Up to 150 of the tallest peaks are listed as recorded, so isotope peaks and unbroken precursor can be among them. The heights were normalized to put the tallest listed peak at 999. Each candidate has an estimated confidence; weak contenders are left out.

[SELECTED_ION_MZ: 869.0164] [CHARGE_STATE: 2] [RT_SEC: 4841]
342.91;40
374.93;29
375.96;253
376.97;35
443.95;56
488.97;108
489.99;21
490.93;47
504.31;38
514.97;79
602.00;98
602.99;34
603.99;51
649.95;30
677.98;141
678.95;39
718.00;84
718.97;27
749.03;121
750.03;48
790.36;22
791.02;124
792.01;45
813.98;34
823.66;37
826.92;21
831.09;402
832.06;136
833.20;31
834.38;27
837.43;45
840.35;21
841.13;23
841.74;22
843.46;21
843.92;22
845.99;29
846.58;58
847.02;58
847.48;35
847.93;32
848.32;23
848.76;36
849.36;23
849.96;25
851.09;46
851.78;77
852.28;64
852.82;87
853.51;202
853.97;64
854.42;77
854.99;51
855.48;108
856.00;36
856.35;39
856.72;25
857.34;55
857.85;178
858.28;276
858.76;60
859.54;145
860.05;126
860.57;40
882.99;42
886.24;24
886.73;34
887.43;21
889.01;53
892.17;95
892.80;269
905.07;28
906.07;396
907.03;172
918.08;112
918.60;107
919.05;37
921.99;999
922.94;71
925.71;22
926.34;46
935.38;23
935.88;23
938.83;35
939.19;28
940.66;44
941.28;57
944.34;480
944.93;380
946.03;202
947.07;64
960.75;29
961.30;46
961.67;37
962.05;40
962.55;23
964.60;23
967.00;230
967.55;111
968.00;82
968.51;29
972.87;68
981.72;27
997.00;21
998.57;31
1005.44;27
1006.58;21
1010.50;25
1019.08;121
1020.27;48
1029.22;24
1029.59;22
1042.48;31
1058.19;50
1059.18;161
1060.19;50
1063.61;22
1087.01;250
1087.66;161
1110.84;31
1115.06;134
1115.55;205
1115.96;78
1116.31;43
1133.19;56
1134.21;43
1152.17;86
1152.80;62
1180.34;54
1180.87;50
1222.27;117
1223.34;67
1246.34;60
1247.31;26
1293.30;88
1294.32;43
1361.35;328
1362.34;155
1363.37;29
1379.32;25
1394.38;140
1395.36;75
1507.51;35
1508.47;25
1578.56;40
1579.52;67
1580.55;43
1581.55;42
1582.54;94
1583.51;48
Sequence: (+229.16)-LTAYLDLNLDK(+229.16), 99%
Chemical formula: C74[13C]8H135N15[15N]2O23
Calculated mass: 1736.0126 Da
Precursor error: +3.3 ppm
Matched intensity: 29%
Source protein: Integral membrane protein 2B (ITM2B, Q9Y287)
Taxon: Homo sapiens
Measured neutral mass: 1736.018 Da
Stretches of unproven order: none
Ion assignments: b1 342.91; y1 375.96; y1 13C 376.97; b2 443.95; y2 490.93; b3 514.97; y3 603.99; b4 677.98; b4 13C 678.95; y4 718.00; y4 13C 718.97; b5 791.02; b5 13C 792.01; y5 831.09; y5 13C 832.06; precursor-H2O++ 859.54; b6 906.07; b6 13C 907.03; y7 1059.18; y7 13C 1060.19; b8 1133.19; b8 13C 1134.21; y8 1222.27; y8 13C 1223.34; b9 1246.34; b9 13C 1247.31; y9 1293.30; y9 13C 1294.32; b10 1361.35; b10 13C 1362.34; y10 1394.38; y10 13C 1395.36

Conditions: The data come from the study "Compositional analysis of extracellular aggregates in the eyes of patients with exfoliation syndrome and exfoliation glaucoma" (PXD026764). The biological source of the sample is Homo sapiens. Conditions of this sample: material: lens capsule; fraction: 35% acetonitrile elution step. Digestion protease: trypsin. Mass spectrometer Orbitrap Fusion, fragmentation CID. Low-resolution MS/MS; allow 0.5 m/z on fragment masses.